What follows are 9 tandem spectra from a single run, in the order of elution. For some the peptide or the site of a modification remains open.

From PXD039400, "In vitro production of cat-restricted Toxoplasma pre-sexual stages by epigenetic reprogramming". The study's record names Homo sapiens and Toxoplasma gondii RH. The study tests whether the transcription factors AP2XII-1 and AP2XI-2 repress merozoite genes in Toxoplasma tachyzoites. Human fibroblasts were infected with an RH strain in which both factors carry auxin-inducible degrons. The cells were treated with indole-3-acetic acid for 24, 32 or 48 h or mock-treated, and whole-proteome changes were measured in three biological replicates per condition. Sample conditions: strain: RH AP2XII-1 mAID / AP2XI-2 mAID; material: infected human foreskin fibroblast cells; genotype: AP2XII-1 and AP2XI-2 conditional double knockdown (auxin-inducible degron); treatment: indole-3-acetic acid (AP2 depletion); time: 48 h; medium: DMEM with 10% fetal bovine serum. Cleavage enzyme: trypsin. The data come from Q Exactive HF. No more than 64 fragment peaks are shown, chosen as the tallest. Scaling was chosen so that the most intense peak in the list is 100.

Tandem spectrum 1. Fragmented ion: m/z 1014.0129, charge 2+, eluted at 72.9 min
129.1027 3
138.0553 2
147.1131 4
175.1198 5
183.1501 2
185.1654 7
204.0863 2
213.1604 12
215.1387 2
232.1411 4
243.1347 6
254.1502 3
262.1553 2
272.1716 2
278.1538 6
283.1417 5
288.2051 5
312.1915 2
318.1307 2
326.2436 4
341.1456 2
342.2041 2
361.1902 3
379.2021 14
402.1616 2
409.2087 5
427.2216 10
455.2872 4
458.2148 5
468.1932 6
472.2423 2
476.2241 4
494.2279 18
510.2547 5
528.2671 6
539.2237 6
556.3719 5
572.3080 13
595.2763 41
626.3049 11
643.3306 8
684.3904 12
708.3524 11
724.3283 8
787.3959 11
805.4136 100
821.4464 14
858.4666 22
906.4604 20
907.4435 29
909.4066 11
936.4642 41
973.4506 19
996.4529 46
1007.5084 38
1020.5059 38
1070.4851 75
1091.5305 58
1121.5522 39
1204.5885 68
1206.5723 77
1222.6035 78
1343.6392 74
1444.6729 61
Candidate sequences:
#1 IVLEQTHDANTPITDTMK: 99%
Formula: C86H143N23O31S
Intensity explained: 75%
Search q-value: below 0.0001
Order not shown by the fragments: I1-V2
Matched peaks:
129.1027 3 y1-H2O
138.0553 2 unknown
147.1131 4 y1
175.1198 5 unknown
183.1501 2 unknown
185.1654 7 a2
204.0863 2 unknown
213.1604 12 b2
215.1387 2 IT internal
232.1411 4 unknown
243.1347 6 LE internal
254.1502 3 unknown
262.1553 2 unknown
272.1716 2 unknown
278.1538 6 y2
283.1417 5 unknown
288.2051 5 unknown
312.1915 2 TPI internal
318.1307 2 TDT internal
326.2436 4 b3
341.1456 2 unknown
342.2041 2 VLE internal
361.1902 3 y3-H2O
379.2021 14 y3
402.1616 2 DANT internal
409.2087 5 unknown
427.2216 10 PITD internal
455.2872 4 b4
458.2148 5 unknown
468.1932 6 unknown
472.2423 2 LEQT internal
476.2241 4 y4-H2O
494.2279 18 y4
510.2547 5 unknown
528.2671 6 PITDT internal
539.2237 6 unknown
556.3719 5 unknown
572.3080 13 unknown
595.2763 41 y5
626.3049 11 unknown
643.3306 8 unknown
684.3904 12 b6
708.3524 11 y6
724.3283 8 unknown
787.3959 11 y7-H2O
805.4136 100 y7
821.4464 14 b7
858.4666 22 unknown
906.4604 20 y8
907.4435 29 unknown
909.4066 11 unknown
936.4642 41 b8
973.4506 19 unknown
996.4529 46 unknown
1007.5084 38 b9
1020.5059 38 y9
1070.4851 75 unknown
1091.5305 58 y10
1121.5522 39 b10
1204.5885 68 b11-H2O
1206.5723 77 y11
1222.6035 78 b11
1343.6392 74 y12
1444.6729 61 y13

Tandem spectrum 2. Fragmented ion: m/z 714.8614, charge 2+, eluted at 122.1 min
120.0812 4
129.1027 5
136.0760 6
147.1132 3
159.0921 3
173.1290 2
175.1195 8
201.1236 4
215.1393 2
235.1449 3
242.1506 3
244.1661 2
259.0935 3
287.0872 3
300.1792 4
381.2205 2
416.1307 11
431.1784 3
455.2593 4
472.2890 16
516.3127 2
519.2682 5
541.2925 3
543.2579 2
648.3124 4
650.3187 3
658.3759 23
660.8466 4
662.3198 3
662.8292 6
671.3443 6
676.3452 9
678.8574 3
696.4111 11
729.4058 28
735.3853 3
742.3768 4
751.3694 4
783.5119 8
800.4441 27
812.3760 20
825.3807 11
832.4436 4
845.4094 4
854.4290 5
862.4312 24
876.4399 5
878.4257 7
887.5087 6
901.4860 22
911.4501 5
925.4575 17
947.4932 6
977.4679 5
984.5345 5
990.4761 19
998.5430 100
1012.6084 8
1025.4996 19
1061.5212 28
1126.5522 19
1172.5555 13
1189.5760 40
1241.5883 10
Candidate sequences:
#1 LSDDPTAAWPSLR: 99%
Formula: C63H97N17O21
Intensity explained: 33%
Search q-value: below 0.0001
Order not shown by the fragments: L1-S2, A8-W9, P10-L12
Matched peaks:
120.0812 4 unknown
129.1027 5 unknown
136.0760 6 unknown
147.1132 3 unknown
159.0921 3 immonium W
173.1290 2 a2
175.1195 8 y1
201.1236 4 b2
215.1393 2 unknown
235.1449 3 unknown
242.1506 3 unknown
244.1661 2 unknown
259.0935 3 unknown
287.0872 3 unknown
300.1792 4 unknown
381.2205 2 unknown
416.1307 11 unknown
431.1784 3 b4
455.2593 4 y4-NH3
472.2890 16 y4
516.3127 2 unknown
519.2682 5 unknown
541.2925 3 unknown
543.2579 2 unknown
648.3124 4 unknown
650.3187 3 unknown
658.3759 23 unknown
660.8466 4 unknown
662.3198 3 unknown
662.8292 6 unknown
671.3443 6 unknown
676.3452 9 unknown
678.8574 3 unknown
696.4111 11 unknown
729.4058 28 y6
735.3853 3 unknown
742.3768 4 unknown
751.3694 4 unknown
783.5119 8 unknown
800.4441 27 y7
812.3760 20 unknown
825.3807 11 unknown
832.4436 4 unknown
845.4094 4 unknown
854.4290 5 unknown
862.4312 24 unknown
876.4399 5 unknown
878.4257 7 unknown
887.5087 6 unknown
901.4860 22 y8
911.4501 5 unknown
925.4575 17 unknown
947.4932 6 unknown
977.4679 5 unknown
984.5345 5 unknown
990.4761 19 unknown
998.5430 100 y9
1012.6084 8 unknown
1025.4996 19 unknown
1061.5212 28 unknown
1126.5522 19 unknown
1172.5555 13 unknown
1189.5760 40 unknown
1241.5883 10 unknown

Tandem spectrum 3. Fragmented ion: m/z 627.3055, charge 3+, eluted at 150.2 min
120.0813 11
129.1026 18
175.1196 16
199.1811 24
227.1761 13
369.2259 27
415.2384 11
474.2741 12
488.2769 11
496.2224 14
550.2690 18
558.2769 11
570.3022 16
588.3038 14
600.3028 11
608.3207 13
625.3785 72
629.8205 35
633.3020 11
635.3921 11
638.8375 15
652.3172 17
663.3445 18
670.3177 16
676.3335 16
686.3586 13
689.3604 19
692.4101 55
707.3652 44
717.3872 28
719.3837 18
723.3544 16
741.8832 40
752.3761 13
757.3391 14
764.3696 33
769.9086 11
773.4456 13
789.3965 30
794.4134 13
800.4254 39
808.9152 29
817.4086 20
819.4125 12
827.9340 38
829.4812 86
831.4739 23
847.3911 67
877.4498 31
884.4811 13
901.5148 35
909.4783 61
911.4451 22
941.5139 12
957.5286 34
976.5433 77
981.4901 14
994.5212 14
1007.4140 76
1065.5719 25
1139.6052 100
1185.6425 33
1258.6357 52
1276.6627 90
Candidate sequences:
#1 AAAGAFASLLC[Carbamidomethyl]GNSDNNVK: 60%
Matched peaks:
120.0813 11 immonium F
129.1026 18 y1-H2O
175.1196 16 unknown
199.1811 24 unknown
227.1761 13 unknown
369.2259 27 unknown
415.2384 11 unknown
474.2741 12 y4
488.2769 11 unknown
496.2224 14 unknown
550.2690 18 unknown
558.2769 11 unknown
570.3022 16 unknown
588.3038 14 unknown
600.3028 11 unknown
608.3207 13 unknown
625.3785 72 unknown
629.8205 35 unknown
633.3020 11 unknown
635.3921 11 unknown
638.8375 15 unknown
652.3172 17 unknown
663.3445 18 unknown
670.3177 16 unknown
676.3335 16 y6
686.3586 13 unknown
689.3604 19 unknown
692.4101 55 unknown
707.3652 44 unknown
717.3872 28 unknown
719.3837 18 unknown
723.3544 16 unknown
741.8832 40 unknown
752.3761 13 unknown
757.3391 14 unknown
764.3696 33 unknown
769.9086 11 unknown
773.4456 13 unknown
789.3965 30 unknown
794.4134 13 unknown
800.4254 39 unknown
808.9152 29 unknown
817.4086 20 unknown
819.4125 12 unknown
827.9340 38 unknown
829.4812 86 unknown
831.4739 23 unknown
847.3911 67 y8
877.4498 31 unknown
884.4811 13 unknown
901.5148 35 unknown
909.4783 61 unknown
911.4451 22 unknown
941.5139 12 unknown
957.5286 34 unknown
976.5433 77 unknown
981.4901 14 unknown
994.5212 14 unknown
1007.4140 76 y9
1065.5719 25 unknown
1139.6052 100 unknown
1185.6425 33 unknown
1258.6357 52 unknown
1276.6627 90 unknown

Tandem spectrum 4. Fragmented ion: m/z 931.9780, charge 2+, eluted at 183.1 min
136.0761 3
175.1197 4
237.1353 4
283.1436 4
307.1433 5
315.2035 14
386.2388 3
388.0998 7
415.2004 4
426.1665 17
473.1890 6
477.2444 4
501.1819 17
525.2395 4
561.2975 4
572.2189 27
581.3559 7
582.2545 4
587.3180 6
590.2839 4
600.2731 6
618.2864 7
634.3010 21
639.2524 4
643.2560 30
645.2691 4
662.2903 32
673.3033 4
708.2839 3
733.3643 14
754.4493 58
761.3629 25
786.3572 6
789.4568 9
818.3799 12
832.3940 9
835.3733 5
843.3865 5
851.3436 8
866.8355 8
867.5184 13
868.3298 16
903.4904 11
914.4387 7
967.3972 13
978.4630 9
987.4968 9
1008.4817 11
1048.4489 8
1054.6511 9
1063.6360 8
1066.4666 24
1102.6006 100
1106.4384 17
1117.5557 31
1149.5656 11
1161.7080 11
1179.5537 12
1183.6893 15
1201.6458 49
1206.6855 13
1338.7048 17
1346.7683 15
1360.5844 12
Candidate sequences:
#1 YFDVHVGLPTFGGSAPAK: 90%
Formula: C88H127N21O24
Intensity explained: 37%
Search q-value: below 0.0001
Order not shown by the fragments: Y1-D3, L8-F11, G12-S14, P16-K18
Matched peaks:
136.0761 3 immonium Y
175.1197 4 unknown
237.1353 4 unknown
283.1436 4 a2
307.1433 5 unknown
315.2035 14 y3
386.2388 3 y4
388.0998 7 unknown
415.2004 4 unknown
426.1665 17 b3
473.1890 6 unknown
477.2444 4 unknown
501.1819 17 unknown
525.2395 4 b4
561.2975 4 unknown
572.2189 27 unknown
581.3559 7 unknown
582.2545 4 unknown
587.3180 6 y7
590.2839 4 unknown
600.2731 6 unknown
618.2864 7 unknown
634.3010 21 a5
639.2524 4 unknown
643.2560 30 unknown
645.2691 4 unknown
662.2903 32 b5
673.3033 4 unknown
708.2839 3 unknown
733.3643 14 a6
754.4493 58 unknown
761.3629 25 b6
786.3572 6 unknown
789.4568 9 unknown
818.3799 12 b7
832.3940 9 unknown
835.3733 5 unknown
843.3865 5 unknown
851.3436 8 unknown
866.8355 8 unknown
867.5184 13 unknown
868.3298 16 unknown
903.4904 11 unknown
914.4387 7 unknown
967.3972 13 unknown
978.4630 9 unknown
987.4968 9 unknown
1008.4817 11 unknown
1048.4489 8 unknown
1054.6511 9 unknown
1063.6360 8 unknown
1066.4666 24 unknown
1102.6006 100 y12
1106.4384 17 unknown
1117.5557 31 unknown
1149.5656 11 unknown
1161.7080 11 unknown
1179.5537 12 unknown
1183.6893 15 unknown
1201.6458 49 y13
1206.6855 13 unknown
1338.7048 17 y14
1346.7683 15 unknown
1360.5844 12 unknown

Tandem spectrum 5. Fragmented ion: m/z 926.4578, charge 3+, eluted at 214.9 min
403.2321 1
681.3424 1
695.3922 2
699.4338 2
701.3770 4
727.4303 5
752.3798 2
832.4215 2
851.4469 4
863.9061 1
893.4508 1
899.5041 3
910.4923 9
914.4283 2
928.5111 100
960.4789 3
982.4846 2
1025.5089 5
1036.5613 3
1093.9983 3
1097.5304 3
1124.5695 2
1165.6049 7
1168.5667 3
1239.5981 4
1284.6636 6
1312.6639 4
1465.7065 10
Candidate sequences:
#1 VRQPVFPPDEFPEDVDTNPIYFR: 90%
Formula: C129H185N31O38
Intensity explained: 27%
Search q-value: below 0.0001
Order not shown by the fragments: V1-F6, P7-D9, P12-E13, T17-N18, P19-R23
Matched peaks:
403.2321 1 unknown
681.3424 1 unknown
695.3922 2 y5
699.4338 2 a6
701.3770 4 unknown
727.4303 5 b6
752.3798 2 unknown
832.4215 2 unknown
851.4469 4 unknown
863.9061 1 unknown
893.4508 1 y7-NH3
899.5041 3 unknown
910.4923 9 y7
914.4283 2 unknown
928.5111 100 unknown
960.4789 3 unknown
982.4846 2 unknown
1025.5089 5 y8
1036.5613 3 b9
1093.9983 3 unknown
1097.5304 3 unknown
1124.5695 2 y9
1165.6049 7 b10
1168.5667 3 unknown
1239.5981 4 y10
1284.6636 6 unknown
1312.6639 4 b11
1465.7065 10 y12

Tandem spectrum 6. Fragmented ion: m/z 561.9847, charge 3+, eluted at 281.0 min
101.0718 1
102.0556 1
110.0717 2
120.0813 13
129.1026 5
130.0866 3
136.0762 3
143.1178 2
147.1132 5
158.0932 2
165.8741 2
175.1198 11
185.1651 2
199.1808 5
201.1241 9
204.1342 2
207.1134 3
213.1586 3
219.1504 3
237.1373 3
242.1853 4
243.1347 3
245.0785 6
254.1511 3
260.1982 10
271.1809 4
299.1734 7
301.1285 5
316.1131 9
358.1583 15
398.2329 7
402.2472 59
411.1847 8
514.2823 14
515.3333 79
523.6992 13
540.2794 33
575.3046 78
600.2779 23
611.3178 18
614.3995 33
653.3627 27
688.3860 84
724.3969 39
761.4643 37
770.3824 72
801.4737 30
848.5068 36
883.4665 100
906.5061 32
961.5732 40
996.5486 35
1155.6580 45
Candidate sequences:
#1 YHGLELGLLLAEDLK: 99%
Formula: C78H126N18O23
Intensity explained: 45%
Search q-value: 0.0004
Order not shown by the fragments: Y1-H2, G3-E5, L6-G7, A11-D13
Matched peaks:
101.0718 1 unknown
102.0556 1 immonium E
110.0717 2 immonium H
120.0813 13 unknown
129.1026 5 y1-H2O
130.0866 3 y1-NH3
136.0762 3 immonium Y
143.1178 2 unknown
147.1132 5 y1
158.0932 2 unknown
165.8741 2 unknown
175.1198 11 unknown
185.1651 2 unknown
199.1808 5 unknown
201.1241 9 unknown
204.1342 2 unknown
207.1134 3 unknown
213.1586 3 unknown
219.1504 3 unknown
237.1373 3 unknown
242.1853 4 y2-H2O
243.1347 3 LE internal
245.0785 6 ED internal
254.1511 3 unknown
260.1982 10 y2
271.1809 4 unknown
299.1734 7 unknown
301.1285 5 b2
316.1131 9 AED internal
358.1583 15 EDL internal
398.2329 7 unknown
402.2472 59 unknown
411.1847 8 unknown
514.2823 14 unknown
515.3333 79 unknown
523.6992 13 unknown
540.2794 33 unknown
575.3046 78 y5
600.2779 23 b5
611.3178 18 unknown
614.3995 33 unknown
653.3627 27 unknown
688.3860 84 y6
724.3969 39 unknown
761.4643 37 unknown
770.3824 72 b7
801.4737 30 y7
848.5068 36 unknown
883.4665 100 b8
906.5061 32 unknown
961.5732 40 unknown
996.5486 35 b9
1155.6580 45 unknown
Another precursor seems to contribute: IPSQNIAISFVLGGIR, charge 3, m/z 562.33; its peaks: 175.12 y1, 402.25 y4, 515.33 y5, 540.28 b5, 614.40 y6, 653.36 b6, 724.40 b7, 761.46 y7

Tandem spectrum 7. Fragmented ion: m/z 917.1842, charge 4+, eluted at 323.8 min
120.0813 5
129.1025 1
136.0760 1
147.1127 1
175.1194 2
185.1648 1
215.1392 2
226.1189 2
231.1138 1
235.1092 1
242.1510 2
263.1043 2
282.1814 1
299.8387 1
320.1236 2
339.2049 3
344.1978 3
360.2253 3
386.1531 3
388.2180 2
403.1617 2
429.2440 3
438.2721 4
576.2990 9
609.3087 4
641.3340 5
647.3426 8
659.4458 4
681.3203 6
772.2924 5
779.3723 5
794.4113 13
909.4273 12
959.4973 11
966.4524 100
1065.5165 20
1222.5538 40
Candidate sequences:
#1 FTLC[Carbamidomethyl]PQLVPGRDDC[Carbamidomethyl]AFFGVFDGTVGDFASENVK: 90%
Formula: C164H241N41O51S2
Intensity explained: 70%
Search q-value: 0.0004
Order not shown by the fragments: F1-V8, P9-T23, S29-E30, N31-V32
Matched peaks:
120.0813 5 immonium F
129.1025 1 y1-H2O
136.0760 1 unknown
147.1127 1 y1
175.1194 2 unknown
185.1648 1 unknown
215.1392 2 TL internal
226.1189 2 PQ internal
231.1138 1 b2-H2O
235.1092 1 FD-CO internal
242.1510 2 QL internal
263.1043 2 FD internal
282.1814 1 unknown
299.8387 1 unknown
320.1236 2 FDG internal
339.2049 3 PQL internal
344.1978 3 b3-H2O
360.2253 3 y3
386.1531 3 unknown
388.2180 2 unknown
403.1617 2 unknown
429.2440 3 unknown
438.2721 4 PQLV internal
576.2990 9 y5
609.3087 4 unknown
641.3340 5 unknown
647.3426 8 y6
659.4458 4 unknown
681.3203 6 unknown
772.2924 5 unknown
779.3723 5 unknown
794.4113 13 y7
909.4273 12 y8
959.4973 11 b8
966.4524 100 y9
1065.5165 20 y10
1222.5538 40 unknown

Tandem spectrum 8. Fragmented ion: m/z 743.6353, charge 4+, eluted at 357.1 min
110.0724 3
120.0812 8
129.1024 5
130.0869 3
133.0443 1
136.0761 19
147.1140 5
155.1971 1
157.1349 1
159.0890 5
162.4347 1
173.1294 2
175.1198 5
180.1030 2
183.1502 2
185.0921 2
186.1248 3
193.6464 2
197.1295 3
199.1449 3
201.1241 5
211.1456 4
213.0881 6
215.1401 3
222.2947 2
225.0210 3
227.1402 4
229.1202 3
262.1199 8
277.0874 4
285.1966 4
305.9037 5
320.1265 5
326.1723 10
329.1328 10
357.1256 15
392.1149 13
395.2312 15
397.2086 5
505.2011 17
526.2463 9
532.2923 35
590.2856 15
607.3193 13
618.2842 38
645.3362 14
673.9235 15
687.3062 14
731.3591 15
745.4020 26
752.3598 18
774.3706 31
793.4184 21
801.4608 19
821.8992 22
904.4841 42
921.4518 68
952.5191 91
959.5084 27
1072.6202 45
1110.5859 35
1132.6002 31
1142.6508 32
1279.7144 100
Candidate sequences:
#1 IM[Oxidation]EDLLSSYPDLAEVHALEALIHFTK: 90%
Formula: C135H211N31O42S
Intensity explained: 53%
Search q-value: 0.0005
Order not shown by the fragments: I1-M2, E3-D4, S7-Y9, P10-V15, A17-I22, F24-T25
Matched peaks:
110.0724 3 immonium H
120.0812 8 immonium F
129.1024 5 y1-H2O
130.0869 3 y1-NH3
133.0443 1 unknown
136.0761 19 immonium Y
147.1140 5 y1
155.1971 1 unknown
157.1349 1 unknown
159.0890 5 unknown
162.4347 1 unknown
173.1294 2 LS-CO internal
175.1198 5 unknown
180.1030 2 unknown
183.1502 2 unknown
185.0921 2 PD-CO internal
186.1248 3 unknown
193.6464 2 unknown
197.1295 3 b2-CH4SO
199.1449 3 unknown
201.1241 5 LS internal
211.1456 4 unknown
213.0881 6 PD internal
215.1401 3 unknown
222.2947 2 unknown
225.0210 3 unknown
227.1402 4 unknown
229.1202 3 DL internal
262.1199 8 unknown
277.0874 4 M[Oxidation]E internal
285.1966 4 unknown
305.9037 5 unknown
320.1265 5 unknown
326.1723 10 b3-CH4SO
329.1328 10 unknown
357.1256 15 unknown
392.1149 13 M[Oxidation]ED internal
395.2312 15 y3
397.2086 5 PDLA internal
505.2011 17 b4
526.2463 9 unknown
532.2923 35 y4
590.2856 15 a5
607.3193 13 unknown
618.2842 38 b5
645.3362 14 unknown
673.9235 15 unknown
687.3062 14 unknown
731.3591 15 b6
745.4020 26 y13-H2O(2+)
752.3598 18 unknown
774.3706 31 unknown
793.4184 21 unknown
801.4608 19 unknown
821.8992 22 unknown
904.4841 42 y24(3+)
921.4518 68 unknown
952.5191 91 y17(2+)
959.5084 27 unknown
1072.6202 45 unknown
1110.5859 35 unknown
1132.6002 31 unknown
1142.6508 32 y10
1279.7144 100 y11

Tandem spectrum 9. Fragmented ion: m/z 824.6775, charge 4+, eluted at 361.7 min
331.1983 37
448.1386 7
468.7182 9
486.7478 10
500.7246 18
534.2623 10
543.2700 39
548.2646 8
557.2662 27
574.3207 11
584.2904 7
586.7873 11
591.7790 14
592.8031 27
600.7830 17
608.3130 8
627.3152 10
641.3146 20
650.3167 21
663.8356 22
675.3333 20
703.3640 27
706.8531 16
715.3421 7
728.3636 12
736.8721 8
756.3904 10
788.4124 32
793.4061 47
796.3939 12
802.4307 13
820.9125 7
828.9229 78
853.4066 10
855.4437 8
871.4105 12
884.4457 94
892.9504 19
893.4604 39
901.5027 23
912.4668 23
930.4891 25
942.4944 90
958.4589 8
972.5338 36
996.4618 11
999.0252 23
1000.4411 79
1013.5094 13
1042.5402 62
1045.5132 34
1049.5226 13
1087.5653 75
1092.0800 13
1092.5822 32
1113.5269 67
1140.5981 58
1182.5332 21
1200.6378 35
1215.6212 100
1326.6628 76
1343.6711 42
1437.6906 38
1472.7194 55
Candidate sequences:
#1 M[Oxidation]LTHKEDEIVSLVQALEQGLDQVEKDPSK: 99%
Formula: C141H235N37O51S
Intensity explained: 68%
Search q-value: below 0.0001
Order not shown by the fragments: M1-D7, G19-L20, K25-D26, P27-K29
Matched peaks:
331.1983 37 y3
448.1386 7 unknown
468.7182 9 unknown
486.7478 10 unknown
500.7246 18 b8(2+)
534.2623 10 unknown
543.2700 39 unknown
548.2646 8 b9-H2O(2+)
557.2662 27 b9(2+)
574.3207 11 y5
584.2904 7 unknown
586.7873 11 unknown
591.7790 14 unknown
592.8031 27 unknown
600.7830 17 unknown
608.3130 8 y11(2+)
627.3152 10 unknown
641.3146 20 b11-H2O(2+)
650.3167 21 b11(2+)
663.8356 22 y12-NH3(2+)
675.3333 20 unknown
703.3640 27 y6
706.8531 16 b12(2+)
715.3421 7 unknown
728.3636 12 unknown
736.8721 8 y13(2+)
756.3904 10 b13(2+)
788.4124 32 unknown
793.4061 47 y14(2+)
796.3939 12 unknown
802.4307 13 y7
820.9125 7 unknown
828.9229 78 y15(2+)
853.4066 10 unknown
855.4437 8 unknown
871.4105 12 b7
884.4457 94 y16-NH3(2+)
892.9504 19 y16(2+)
893.4604 39 unknown
901.5027 23 unknown
912.4668 23 unknown
930.4891 25 y8
942.4944 90 y17(2+)
958.4589 8 unknown
972.5338 36 unknown
996.4618 11 unknown
999.0252 23 y18(2+)
1000.4411 79 b8
1013.5094 13 unknown
1042.5402 62 y19(2+)
1045.5132 34 y9
1049.5226 13 b9-CH4SO
1087.5653 75 unknown
1092.0800 13 y20(2+)
1092.5822 32 y20(2+) M+1
1113.5269 67 b9
1140.5981 58 y10-H2O
1182.5332 21 unknown
1200.6378 35 unknown
1215.6212 100 y11
1326.6628 76 y12-NH3
1343.6711 42 y12
1437.6906 38 unknown
1472.7194 55 y13